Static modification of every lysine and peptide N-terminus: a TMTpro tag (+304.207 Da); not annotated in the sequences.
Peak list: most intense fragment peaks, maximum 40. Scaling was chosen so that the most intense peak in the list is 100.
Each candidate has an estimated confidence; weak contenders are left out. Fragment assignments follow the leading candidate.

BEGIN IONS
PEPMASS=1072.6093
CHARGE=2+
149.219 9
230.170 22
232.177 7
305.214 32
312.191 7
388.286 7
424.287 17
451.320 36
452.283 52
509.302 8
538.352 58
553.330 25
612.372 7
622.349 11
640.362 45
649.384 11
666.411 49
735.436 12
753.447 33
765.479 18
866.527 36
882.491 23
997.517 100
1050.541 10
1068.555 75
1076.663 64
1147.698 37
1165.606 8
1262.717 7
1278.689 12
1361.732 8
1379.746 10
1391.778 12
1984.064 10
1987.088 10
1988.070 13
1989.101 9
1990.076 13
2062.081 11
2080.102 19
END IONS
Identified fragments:
- 451.320: y1 +K
- 538.352: y2 +S
- 666.411: y3 +Q
- 765.479: y4 +V
- 866.527: y5 +T
- 1076.663: y7 +PI
- 1147.698: y8 +A
- 1262.717: y9 +D
- 1391.778: y10 +E
- 452.283: b1 +F
- 553.330: b2 +T
- 640.362: b3 +S
- 753.447: b4 +I
- 882.491: b5 +E
- 997.517: b6 +D
- 1068.555: b7 +A
- 1165.606: b8 +P
- 1278.689: b9 +I
- 1379.746: b10 +T
- 649.384: y3-NH3
- 622.349: b3-H2O
- 735.436: b4-H2O
- 1050.541: b7-H2O
- 1361.732: b10-H2O
- 424.287: a1
- 612.372: a3
- 312.191: PIT internal
- 305.214: tag ion
Putative IDs:
1) FTSIEDAPITVQSK (confidence 0.99)
Mods: only the fixed ones; Elemental formula: C84[13C]14H160N18[15N]4O30; Monoisotopic mass: 2143.2022 Da; Precursor mass error: +0.9 ppm; Intensity explained: 86%; Backbone bonds with an ion: 13 of 13; Organism: Mus musculus; Residues the ladder does not order: none

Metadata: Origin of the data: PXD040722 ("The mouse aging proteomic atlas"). The sample comes from Mus musculus. Experimental condition: strain: C57BL/6J; genotype: wild type; mixed in run: ages 6, 15, 24 and 30 months. Protease: trypsin. Acquisition was done on Orbitrap Fusion Lumos.